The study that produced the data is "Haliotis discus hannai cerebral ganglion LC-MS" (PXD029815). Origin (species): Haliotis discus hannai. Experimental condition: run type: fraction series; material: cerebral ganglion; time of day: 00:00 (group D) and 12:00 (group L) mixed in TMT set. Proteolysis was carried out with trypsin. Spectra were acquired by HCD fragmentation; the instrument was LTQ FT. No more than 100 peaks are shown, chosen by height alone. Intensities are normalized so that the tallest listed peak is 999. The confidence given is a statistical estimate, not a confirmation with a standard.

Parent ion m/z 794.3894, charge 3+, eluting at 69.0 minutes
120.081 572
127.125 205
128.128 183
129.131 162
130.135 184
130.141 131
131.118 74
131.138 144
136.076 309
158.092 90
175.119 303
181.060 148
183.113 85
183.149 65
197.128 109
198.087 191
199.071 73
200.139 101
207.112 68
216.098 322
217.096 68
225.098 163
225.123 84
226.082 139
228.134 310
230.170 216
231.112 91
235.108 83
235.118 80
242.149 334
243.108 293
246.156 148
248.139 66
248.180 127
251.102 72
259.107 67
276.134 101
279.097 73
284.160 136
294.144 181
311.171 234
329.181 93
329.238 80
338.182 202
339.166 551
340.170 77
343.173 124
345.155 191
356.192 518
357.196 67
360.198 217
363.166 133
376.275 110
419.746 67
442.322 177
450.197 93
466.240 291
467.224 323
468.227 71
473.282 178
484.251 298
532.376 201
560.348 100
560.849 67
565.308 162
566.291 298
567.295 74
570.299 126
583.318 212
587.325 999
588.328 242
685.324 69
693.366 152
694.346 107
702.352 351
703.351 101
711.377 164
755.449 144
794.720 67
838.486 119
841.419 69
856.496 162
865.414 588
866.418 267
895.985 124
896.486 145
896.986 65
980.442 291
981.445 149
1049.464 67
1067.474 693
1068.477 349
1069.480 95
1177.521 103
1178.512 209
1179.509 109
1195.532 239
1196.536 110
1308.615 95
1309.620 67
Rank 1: QNLQVQFSQLQSDYDNLNAR
ID confidence: 99%
Molecular formula: C101H157N31O36
Precursor error: +2.4 ppm
Matched intensity: 82%
Backbone bonds with an ion: 16 of 19
Protein match: Paramyosin (A0A286QYA2)
Neutral mass: 2380.146 Da
Peaks accounted for:
175.119 → y1
246.156 → y2
360.198 → y3
473.282 → y4
587.325 → y5
702.352 → y6
865.414 → y7
980.442 → y8
1067.474 → y9
1195.532 → y10
1308.615 → y11
243.108 → b2
356.192 → b3
484.251 → b4
583.318 → b5
711.377 → b6
158.092 → y1-NH3
343.173 → y3-NH3
570.299 → y5-NH3
685.324 → y6-NH3
1049.464 → y9-H2O
1177.521 → y10-H2O
1178.512 → y10-NH3
225.098 → b2-H2O
226.082 → b2-NH3
338.182 → b3-H2O
339.166 → b3-NH3
466.240 → b4-H2O
467.224 → b4-NH3
565.308 → b5-H2O
566.291 → b5-NH3
693.366 → b6-H2O
694.346 → b6-NH3
841.419 → b7-NH3
198.087 → int(SQ-H2O)
200.139 → int(NL-CO)
207.112 → int(FS-CO)
216.098 → int(SQ)
217.096 → int(FS-H2O)
228.134 → int(NL)
235.108 → int(FS)
242.149 → int(LQ)
248.139 → int(QF-CO)
251.102 → int(DY-CO)
276.134 → int(QF)
279.097 → int(DY)
311.171 → int(SQL-H2O)
329.181 → int(SQL)
345.155 → int(QFS-H2O)
363.166 → int(QFS)
120.081 → imm(F)
136.076 → imm(Y)
127.125 → tag reporter
128.128 → tag reporter
129.131 → tag reporter
130.135 → tag reporter
130.141 → tag reporter
131.138 → tag reporter
340.170 → b3-NH3+i
357.196 → b3+i
468.227 → b4-NH3+i
567.295 → b5-NH3+i
588.328 → y5+i
703.351 → y6+i
866.418 → y7+i
981.445 → y8+i
1068.477 → y9+i
1069.480 → y9+2i
1179.509 → y10-NH3+i
1196.536 → y10+i
1309.620 → y11+i